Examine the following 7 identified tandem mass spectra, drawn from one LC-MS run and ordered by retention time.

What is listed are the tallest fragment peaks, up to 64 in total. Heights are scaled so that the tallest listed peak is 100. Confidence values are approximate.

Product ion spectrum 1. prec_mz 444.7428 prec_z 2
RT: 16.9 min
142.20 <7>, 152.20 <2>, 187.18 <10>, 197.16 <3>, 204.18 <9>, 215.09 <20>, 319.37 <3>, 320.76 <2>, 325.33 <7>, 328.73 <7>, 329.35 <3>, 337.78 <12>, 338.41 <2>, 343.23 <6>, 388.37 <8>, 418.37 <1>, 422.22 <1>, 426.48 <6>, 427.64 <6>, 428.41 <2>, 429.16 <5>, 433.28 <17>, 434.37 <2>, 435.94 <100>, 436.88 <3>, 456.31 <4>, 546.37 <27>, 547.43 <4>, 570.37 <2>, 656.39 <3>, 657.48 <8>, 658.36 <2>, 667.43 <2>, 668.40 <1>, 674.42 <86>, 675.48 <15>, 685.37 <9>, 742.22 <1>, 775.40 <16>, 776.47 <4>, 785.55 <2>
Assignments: y2 +GK (204.18); y3 +D (319.37); y4 +N (433.28); y5 +I (546.37); y6 +Q (674.42); y6²⁺ (337.78); y7 +T (775.40); y7²⁺ (388.37); b2 +IT (215.09); b3 +Q (343.23); b4 +I (456.31); b5 +N (570.37); b6 +D (685.37); y6-H2O (656.39); y6-H2O²⁺ (328.73); b2-H2O (197.16); b3-H2O (325.33); a2 or y2-NH3 (187.18); precursor-H2O²⁺ (435.94); y4 iso1 (434.37); y5 iso1 (547.43); y6 iso1 (675.48); y7 iso1 (776.47)
Call: ITQINDGK (prob. 0.99)
Molecular formula: C37H65N11O14
Backbone bonds with an ion: 6 of 7
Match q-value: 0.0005
Residues whose order the peaks leave open: G7-K8

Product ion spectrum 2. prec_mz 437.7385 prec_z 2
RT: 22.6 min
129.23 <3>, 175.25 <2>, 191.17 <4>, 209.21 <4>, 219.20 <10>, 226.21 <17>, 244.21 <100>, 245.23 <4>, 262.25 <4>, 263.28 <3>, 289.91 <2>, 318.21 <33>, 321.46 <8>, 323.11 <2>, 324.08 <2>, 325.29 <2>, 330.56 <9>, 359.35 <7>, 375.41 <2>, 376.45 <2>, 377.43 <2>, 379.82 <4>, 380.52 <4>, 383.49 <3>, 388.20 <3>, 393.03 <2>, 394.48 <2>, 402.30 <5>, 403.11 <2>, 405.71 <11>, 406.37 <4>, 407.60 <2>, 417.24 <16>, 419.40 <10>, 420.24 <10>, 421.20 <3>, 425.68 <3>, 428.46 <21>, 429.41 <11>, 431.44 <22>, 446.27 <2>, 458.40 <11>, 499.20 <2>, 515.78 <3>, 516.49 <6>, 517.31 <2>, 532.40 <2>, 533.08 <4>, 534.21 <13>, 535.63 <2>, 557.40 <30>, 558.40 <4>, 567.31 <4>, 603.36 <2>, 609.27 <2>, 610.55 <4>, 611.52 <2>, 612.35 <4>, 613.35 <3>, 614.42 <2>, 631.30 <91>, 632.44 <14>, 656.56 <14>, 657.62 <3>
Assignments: y2 +PK (244.21); y3 +D (359.35); y4 +V (458.40); y5 +V (557.40); y6 +V (656.56); b2 +M[Oxidation]A (219.20); b3 +V (318.21); b4 +V (417.24); b5 +V (516.49); b6 +D (631.30); y1-H2O (129.23); y2-H2O (226.21); a2 (191.17); b5 iso1 (517.31); y5 iso1 (558.40); b6 iso1 (632.44); y6 iso1 (657.62)
Call: M[Oxidation]AVVVDPK (prob. 0.99)
Molecular formula: C38H67N9O12S
Backbone bonds with an ion: 5 of 7
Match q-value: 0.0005
Residues whose order the peaks leave open: M1-A2, P7-K8

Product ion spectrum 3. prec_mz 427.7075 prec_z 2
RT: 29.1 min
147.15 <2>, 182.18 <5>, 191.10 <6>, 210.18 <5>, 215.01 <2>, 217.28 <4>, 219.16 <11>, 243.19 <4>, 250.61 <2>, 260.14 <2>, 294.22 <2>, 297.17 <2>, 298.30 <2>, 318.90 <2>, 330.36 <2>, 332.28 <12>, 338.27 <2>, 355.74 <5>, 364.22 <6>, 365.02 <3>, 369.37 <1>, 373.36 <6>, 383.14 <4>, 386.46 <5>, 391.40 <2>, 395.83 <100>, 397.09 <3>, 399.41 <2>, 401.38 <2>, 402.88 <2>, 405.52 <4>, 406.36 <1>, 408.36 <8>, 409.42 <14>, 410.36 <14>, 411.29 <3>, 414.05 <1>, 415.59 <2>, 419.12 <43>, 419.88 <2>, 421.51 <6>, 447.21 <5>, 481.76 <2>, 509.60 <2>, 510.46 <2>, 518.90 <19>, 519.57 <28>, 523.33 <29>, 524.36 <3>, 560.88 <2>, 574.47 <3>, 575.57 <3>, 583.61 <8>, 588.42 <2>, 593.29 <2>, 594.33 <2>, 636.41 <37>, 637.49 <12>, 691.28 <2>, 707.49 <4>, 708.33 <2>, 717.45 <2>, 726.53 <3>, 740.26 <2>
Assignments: y1 +K (147.15); y3 +NF (408.36); y4 +D (523.33); y5 +I (636.41); y6 +A (707.49); b2 +M[Oxidation]A (219.16); b3 +I (332.28); b4 +D (447.21); b6 +NF (708.33); b6-NH3 (691.28); a2 (191.10); precursor-H2O²⁺ (419.12); y4 iso1 (524.36); y5 iso1 (637.49)
Call: M[Oxidation]AIDNFK (prob. 0.99)
Molecular formula: C37H59N9O12S
Backbone bonds with an ion: 5 of 6
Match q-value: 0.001
Residues whose order the peaks leave open: N5-F6

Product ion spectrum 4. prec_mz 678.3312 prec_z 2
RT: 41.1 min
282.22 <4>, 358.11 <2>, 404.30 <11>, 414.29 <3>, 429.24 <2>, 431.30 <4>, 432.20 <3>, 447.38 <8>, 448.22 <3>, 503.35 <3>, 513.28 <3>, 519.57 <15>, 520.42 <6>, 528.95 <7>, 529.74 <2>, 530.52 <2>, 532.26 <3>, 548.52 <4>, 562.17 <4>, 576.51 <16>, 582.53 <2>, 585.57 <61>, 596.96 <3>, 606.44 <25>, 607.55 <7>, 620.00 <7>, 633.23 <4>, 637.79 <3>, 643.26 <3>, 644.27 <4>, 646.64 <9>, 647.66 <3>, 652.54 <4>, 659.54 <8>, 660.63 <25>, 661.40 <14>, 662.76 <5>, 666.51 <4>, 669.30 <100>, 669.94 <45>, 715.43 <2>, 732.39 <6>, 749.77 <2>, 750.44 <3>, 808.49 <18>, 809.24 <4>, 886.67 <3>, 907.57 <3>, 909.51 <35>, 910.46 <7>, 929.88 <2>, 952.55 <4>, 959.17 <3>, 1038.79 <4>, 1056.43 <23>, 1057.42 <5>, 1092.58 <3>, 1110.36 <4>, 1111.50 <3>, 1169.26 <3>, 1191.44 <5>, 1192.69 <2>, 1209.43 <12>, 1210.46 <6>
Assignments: y4 (404.30); y5 +D (519.57); y6 +S (606.44); y8 +MA (808.49); y9 +T (909.51); y10 +M[Oxidation] (1056.43); y11²⁺ +I (585.57); b4 (447.38); b5 +T (548.52); b7 +MA (750.44); b9 +SD (952.55); b12 +SAV (1209.43); y7-H2O (659.54); y11-H2O²⁺ (576.51); b3-H2O (282.22); b4-H2O (429.24); b7-H2O (732.39); b11-H2O (1092.58); precursor-H2O²⁺ (669.30); b4 iso1 (448.22); y6 iso1 (607.55); y9 iso1 (910.46); y10 iso1 (1057.42); b12 iso1 (1210.46)
Call: VSIM[Oxidation]TMASDSAVK (prob. 0.99)
Molecular formula: C55H98N14O21S2
Backbone bonds with an ion: 8 of 12
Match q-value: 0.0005
Residues whose order the peaks leave open: V1-S2, M6-A7, S10-V12

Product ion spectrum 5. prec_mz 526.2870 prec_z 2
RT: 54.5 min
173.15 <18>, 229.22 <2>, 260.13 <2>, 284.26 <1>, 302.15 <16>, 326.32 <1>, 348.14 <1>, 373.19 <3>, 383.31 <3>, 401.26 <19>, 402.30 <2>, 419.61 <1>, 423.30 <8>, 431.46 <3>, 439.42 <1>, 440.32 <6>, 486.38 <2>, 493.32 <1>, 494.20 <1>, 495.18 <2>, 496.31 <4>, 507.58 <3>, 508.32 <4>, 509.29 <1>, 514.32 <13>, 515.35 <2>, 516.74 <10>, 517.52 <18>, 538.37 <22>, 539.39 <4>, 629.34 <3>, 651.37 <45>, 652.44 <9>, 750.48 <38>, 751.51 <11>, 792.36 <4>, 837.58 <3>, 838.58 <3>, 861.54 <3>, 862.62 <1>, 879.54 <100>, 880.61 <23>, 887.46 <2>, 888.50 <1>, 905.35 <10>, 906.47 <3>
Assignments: y3 +YIK (423.30); y4 +D (538.37); y5 +L (651.37); y6 +V (750.48); y7 +E (879.54); y7²⁺ (440.32); b2 +TA (173.15); b3 +E (302.15); b4 +V (401.26); b5 +L (514.32); b6 +D (629.34); b7 +Y (792.36); b8 +I (905.35); y7-H2O (861.54); b4-H2O (383.31); b5-H2O (496.31); b8-H2O (887.46); a4 (373.19); a5 (486.38); precursor-H2O²⁺ (517.52); b4 iso1 (402.30); b5 iso1 (515.35); y4 iso1 (539.39); y5 iso1 (652.44); y6 iso1 (751.51); y7-H2O iso1 (862.62); y7 iso1 (880.61); b8 iso1 (906.47)
Call: TAEVLDYIK (prob. 0.99)
Molecular formula: C48H78N10O16
Backbone bonds with an ion: 7 of 8
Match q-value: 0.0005
Residues whose order the peaks leave open: T1-A2

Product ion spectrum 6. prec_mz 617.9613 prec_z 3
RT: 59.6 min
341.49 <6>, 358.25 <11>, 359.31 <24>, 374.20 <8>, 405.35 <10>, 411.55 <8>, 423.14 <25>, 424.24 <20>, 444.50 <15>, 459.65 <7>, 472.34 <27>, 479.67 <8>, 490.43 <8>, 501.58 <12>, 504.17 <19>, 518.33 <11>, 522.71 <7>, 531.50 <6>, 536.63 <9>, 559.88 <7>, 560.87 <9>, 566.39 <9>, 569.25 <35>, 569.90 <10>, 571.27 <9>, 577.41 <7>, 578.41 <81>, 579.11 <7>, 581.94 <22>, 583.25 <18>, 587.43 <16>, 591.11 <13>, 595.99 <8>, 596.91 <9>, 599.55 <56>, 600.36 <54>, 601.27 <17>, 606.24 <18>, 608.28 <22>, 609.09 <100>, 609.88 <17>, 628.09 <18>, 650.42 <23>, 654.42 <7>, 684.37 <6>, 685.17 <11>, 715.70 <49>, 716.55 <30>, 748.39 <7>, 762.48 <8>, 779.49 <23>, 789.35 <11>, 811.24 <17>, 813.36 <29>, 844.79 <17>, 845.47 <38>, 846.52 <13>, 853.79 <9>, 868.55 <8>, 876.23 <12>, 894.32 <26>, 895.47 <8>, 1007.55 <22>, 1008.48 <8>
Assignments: y5 (650.42); y6 +E (779.49); y7 +D (894.32); y8 +L (1007.55); y9²⁺ +E (569.25); b7 (845.47); b12²⁺ (715.70); b14²⁺ +M[Oxidation]E (853.79); y4-H2O (518.33); y6-NH3 (762.48); y9-H2O²⁺ (559.88); b3-H2O (358.25); y3 or b7²⁺ (423.14); b4 or y8²⁺ (504.17); b7 iso1 (846.52); y7 iso1 (895.47); y8 iso1 (1008.48)
Call: M[Oxidation]VEQIVELDENLM[Oxidation]EK (prob. 0.99)
Molecular formula: C77H130N18O30S2
Backbone bonds with an ion: 7 of 14
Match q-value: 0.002
Residues whose order the peaks leave open: M1-V6, N11-L12, M13-E14

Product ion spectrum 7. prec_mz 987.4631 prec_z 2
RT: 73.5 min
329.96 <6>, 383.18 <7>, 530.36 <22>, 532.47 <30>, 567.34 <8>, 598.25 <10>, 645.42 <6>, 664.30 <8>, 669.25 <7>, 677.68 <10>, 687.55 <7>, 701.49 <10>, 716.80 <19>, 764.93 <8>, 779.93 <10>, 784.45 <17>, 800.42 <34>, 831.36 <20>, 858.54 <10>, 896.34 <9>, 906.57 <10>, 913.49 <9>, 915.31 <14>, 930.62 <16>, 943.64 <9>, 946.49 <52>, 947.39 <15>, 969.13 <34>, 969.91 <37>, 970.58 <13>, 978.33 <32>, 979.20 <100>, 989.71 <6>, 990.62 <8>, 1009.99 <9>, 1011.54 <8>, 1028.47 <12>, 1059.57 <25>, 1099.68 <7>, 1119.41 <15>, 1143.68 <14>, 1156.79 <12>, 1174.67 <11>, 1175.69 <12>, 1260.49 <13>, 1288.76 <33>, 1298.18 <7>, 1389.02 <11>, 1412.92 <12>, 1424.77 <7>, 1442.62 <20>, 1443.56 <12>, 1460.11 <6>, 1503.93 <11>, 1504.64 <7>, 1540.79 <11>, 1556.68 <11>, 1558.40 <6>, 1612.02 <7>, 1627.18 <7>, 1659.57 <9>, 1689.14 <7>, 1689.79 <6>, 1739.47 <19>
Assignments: y5 (532.47); y6 +L (645.42); y8 +DA (831.36); y9 +D (946.49); y10 +I (1059.57); y10²⁺ (530.36); y11 +D (1174.67); y14 +DTL (1503.93); b6 (687.55); b7 +L (800.42); b8 +D (915.31); b9 +I (1028.47); b10 +D (1143.68); b13 +DAL (1442.62); b14 +N (1556.68); b3-NH3 (383.18); b6-H2O (669.25); b9-NH3 (1011.54); b13-H2O (1424.77); precursor-H2O²⁺ (978.33); y9 iso1 (947.39); b13 iso1 (1443.56)
Call: VWNADTLDIDDALNADGR (prob. 0.99)
Molecular formula: C83H128N24O32
Backbone bonds with an ion: 9 of 17
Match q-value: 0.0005
Residues whose order the peaks leave open: V1-A4, D5-T6, D11-A12, A15-R18

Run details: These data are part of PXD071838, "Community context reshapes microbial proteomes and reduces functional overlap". The digestion used trypsin. Precursors were fragmented using CID. The fragment scans are low resolution (about ±0.5 m/z).